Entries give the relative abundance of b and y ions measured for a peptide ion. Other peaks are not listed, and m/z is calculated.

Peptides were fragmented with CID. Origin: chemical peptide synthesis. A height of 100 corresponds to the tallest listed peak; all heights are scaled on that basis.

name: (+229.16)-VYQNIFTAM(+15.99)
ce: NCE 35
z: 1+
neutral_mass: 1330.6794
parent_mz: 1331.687
Mass Abundance label
1166.641 100 b8
994.556 80 b6
847.488 78 b5
1095.604 74 b7
734.403 45 b4
620.361 16 b3
492.302 6 b2
1003.455 4 y8

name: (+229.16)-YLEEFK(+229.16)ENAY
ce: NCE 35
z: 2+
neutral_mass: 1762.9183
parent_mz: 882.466
Mass Abundance label
791.930 100 b9²⁺
756.411 82 b8²⁺
635.360 36 b3
699.389 36 b7²⁺
764.403 27 b4
1000.530 26 y6
1129.573 25 y7
1371.699 24 y9
634.868 21 b6²⁺
393.234 20 b1
1258.615 20 y8
506.318 15 b2
853.462 15 y5
911.471 9 b5
1268.729 3 b6
686.353 2 y9²⁺
1397.772 2 b7

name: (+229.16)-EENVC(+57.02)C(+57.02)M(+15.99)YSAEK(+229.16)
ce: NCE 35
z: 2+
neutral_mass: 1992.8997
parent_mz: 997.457
Mass Abundance label
701.367 100 b4
1618.639 93 b11
1293.547 91 y8
663.387 85 y4
861.397 84 b5
602.298 78 b3
376.276 75 y1
1506.659 67 y10
488.255 60 b2
826.451 56 y5
1021.428 44 b6
1133.517 44 y7
973.486 40 y6
505.318 38 y2
576.355 36 y3
1635.701 36 y11
1489.596 33 b10
1331.527 31 b8
359.213 29 b1
1392.616 29 y9
1168.463 27 b7
1418.559 27 b9
487.247 11 y6²⁺
696.812 7 y9²⁺
567.262 5 y7²⁺
818.354 4 y11²⁺

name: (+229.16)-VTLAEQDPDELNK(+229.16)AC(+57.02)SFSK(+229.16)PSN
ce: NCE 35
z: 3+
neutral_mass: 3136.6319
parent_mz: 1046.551
Mass Abundance label
986.536 100 b7
1076.559 91 y15²⁺
970.519 30 y13²⁺
1198.615 20 b9
992.044 14 b14²⁺
743.450 12 b5
1405.208 10 y21²⁺
543.370 9 b3
614.407 9 b4
871.509 9 b6
1298.142 9 y19²⁺
995.536 8 y7
430.286 7 b2
908.504 7 y6
956.525 5 b13²⁺
1134.073 5 y16²⁺
1232.625 5 b18²⁺
329.239 4 b1
761.435 4 y5
792.434 4 y10²⁺
1072.059 4 b15²⁺
1155.567 4 y8
1189.109 4 b17²⁺
1226.604 4 y9
1262.623 4 y18²⁺
849.456 3 y11²⁺
1327.658 3 b10
1354.684 3 y20²⁺
674.403 2 y4
1083.588 2 b8
1440.742 2 b11
1554.785 2 b12
1028.033 1 y14²⁺
1198.102 1 y17²⁺
1583.862 1 y10

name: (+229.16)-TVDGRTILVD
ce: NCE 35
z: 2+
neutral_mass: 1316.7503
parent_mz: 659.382
Mass Abundance label
602.335 100 b4
592.864 94 b9²⁺
545.313 78 b3
773.452 65 y7
543.329 58 b8²⁺
486.787 11 b7²⁺
716.430 10 y6
430.286 9 b2
987.547 6 y9
331.218 5 b1
379.722 5 b5²⁺
888.479 5 y8
444.743 4 y8²⁺
358.719 3 y6²⁺
494.277 3 y9²⁺
560.329 3 y5
758.436 3 b5
972.568 3 b7
1085.652 3 b8
459.281 2 y4
859.484 2 b6

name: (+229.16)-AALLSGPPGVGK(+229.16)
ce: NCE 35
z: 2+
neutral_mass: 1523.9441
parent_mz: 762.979
Mass Abundance label
927.546 100 y8
783.493 87 y6
840.514 83 y7
598.413 80 b4
485.328 79 b3
685.445 70 b5
742.466 66 b6
686.440 49 y5
1040.630 47 y9
372.244 37 b2
433.297 31 y2
1092.661 19 b10
1153.714 16 y10
301.207 15 b1
1224.751 13 y11
589.387 10 y4
839.519 10 b7
532.366 7 y3
993.593 7 b9
1149.683 7 b11
376.276 6 y1
392.250 4 y6²⁺

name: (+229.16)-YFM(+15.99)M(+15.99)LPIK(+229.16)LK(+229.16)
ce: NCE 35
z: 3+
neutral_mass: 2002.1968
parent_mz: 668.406
Mass Abundance label
528.881 100 y5²⁺
658.941 68 y7²⁺
376.276 67 y1
585.423 61 y6²⁺
489.360 45 y2
540.302 35 b2
814.471 30 b9²⁺
757.929 29 b8²⁺
846.618 29 y3
423.812 24 y3²⁺
1056.755 24 y5
805.993 23 y9²⁺
393.234 20 b1
732.458 20 y8²⁺
687.337 18 b3
947.457 17 b5
959.702 17 y4
834.373 9 b4
1157.594 3 b7

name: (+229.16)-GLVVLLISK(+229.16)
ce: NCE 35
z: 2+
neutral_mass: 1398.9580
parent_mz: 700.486
Mass Abundance label
598.413 100 b4
376.276 91 y1
499.344 89 b3
824.581 72 b6
400.276 71 b2
463.308 71 y2
689.476 69 y4
802.560 69 y5
576.392 62 y3
901.628 61 y6
937.665 55 b7
1000.697 51 y7
711.497 49 b5
1024.697 28 b8
287.192 8 b1
401.784 7 y5²⁺
345.242 4 y4²⁺
1113.781 1 y8

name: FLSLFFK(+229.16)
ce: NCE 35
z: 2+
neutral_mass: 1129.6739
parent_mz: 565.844
Mass Abundance label
523.344 100 y2
670.413 58 y3
376.276 55 y1
608.344 31 b5
870.529 23 y5
755.413 14 b6
348.192 13 b3
435.768 12 y5²⁺
461.276 10 b4
261.160 9 b2
783.497 7 y4
392.252 2 y4²⁺
492.310 2 y6²⁺

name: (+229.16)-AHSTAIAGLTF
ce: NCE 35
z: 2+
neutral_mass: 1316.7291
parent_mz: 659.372
Mass Abundance label
469.766 100 b8²⁺
576.832 93 b10²⁺
526.309 57 b9²⁺
810.467 20 b6
881.504 16 b7
441.256 15 b7²⁺
1051.610 12 b9
267.134 7 y2
405.737 7 b6²⁺
508.277 6 y5
697.383 6 b5
938.526 6 b8
349.195 4 b5²⁺
621.361 4 y6
438.266 3 b2
525.298 3 b3
301.207 2 b1
437.239 2 y4
880.477 2 y9
380.218 1 y3
509.272 1 y10²⁺